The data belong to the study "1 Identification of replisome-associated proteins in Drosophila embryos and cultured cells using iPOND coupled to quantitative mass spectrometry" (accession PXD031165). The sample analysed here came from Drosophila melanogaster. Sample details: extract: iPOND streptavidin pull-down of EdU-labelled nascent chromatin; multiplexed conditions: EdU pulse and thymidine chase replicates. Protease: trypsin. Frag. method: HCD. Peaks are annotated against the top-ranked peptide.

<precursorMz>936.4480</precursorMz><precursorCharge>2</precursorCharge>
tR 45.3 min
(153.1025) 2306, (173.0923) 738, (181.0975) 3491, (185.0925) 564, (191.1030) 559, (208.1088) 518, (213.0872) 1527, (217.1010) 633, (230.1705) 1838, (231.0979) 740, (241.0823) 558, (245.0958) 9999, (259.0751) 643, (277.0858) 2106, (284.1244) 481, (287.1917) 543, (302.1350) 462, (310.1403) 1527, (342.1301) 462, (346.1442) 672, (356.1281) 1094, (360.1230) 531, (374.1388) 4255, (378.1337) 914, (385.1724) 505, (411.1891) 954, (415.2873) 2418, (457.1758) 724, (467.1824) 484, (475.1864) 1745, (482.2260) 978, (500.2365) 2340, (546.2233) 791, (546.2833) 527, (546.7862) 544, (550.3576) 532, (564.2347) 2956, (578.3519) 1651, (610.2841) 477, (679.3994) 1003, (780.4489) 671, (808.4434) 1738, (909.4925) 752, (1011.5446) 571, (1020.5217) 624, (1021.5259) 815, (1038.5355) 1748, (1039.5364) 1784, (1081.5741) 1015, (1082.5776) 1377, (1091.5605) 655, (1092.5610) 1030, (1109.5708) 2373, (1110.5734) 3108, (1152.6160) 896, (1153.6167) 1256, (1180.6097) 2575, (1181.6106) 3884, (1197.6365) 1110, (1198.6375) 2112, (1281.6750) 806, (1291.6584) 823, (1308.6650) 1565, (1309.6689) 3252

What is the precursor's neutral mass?
1870.881 Da, i.e. (m/z − 1.00728) × 2.

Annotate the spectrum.
173.0923 is y2-H2O | 191.1030 is y2 | 230.1705 is tag ion | 302.1350 is y3-H2O | 356.1281 is PM[Oxidation]E-H2O internal | 360.1230 is M[Oxidation]ET-H2O internal | 374.1388 is PM[Oxidation]E internal | 378.1337 is M[Oxidation]ET internal | 415.2873 is b2 | 467.1824 is y4 | 475.1864 is PM[Oxidation]ET internal | 500.2365 is y5-CH4SO | 546.2233 is y5-H2O | 546.2833 is b8-H2O++ | 546.7862 is b8-H2O++ M+1 | 550.3576 is a3 | 564.2347 is y5 | 578.3519 is b3 | 679.3994 is b4 | 780.4489 is a5 | 808.4434 is b5 | 1020.5217 is b7-H2O | 1038.5355 is b7 | 1039.5364 is b7 M+1 | 1081.5741 is a8 | 1091.5605 is b8-H2O | 1109.5708 is b8 | 1110.5734 is b8 M+1 | 1152.6160 is a9 | 1153.6167 is a9 M+1 | 1180.6097 is b9 | 1308.6650 is b10

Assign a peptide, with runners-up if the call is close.
GK[TMT6plex]YTEETAAQPM[Oxidation]ETA (0.95)

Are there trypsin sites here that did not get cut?
Yes, 1; the enzyme did not cut after K2.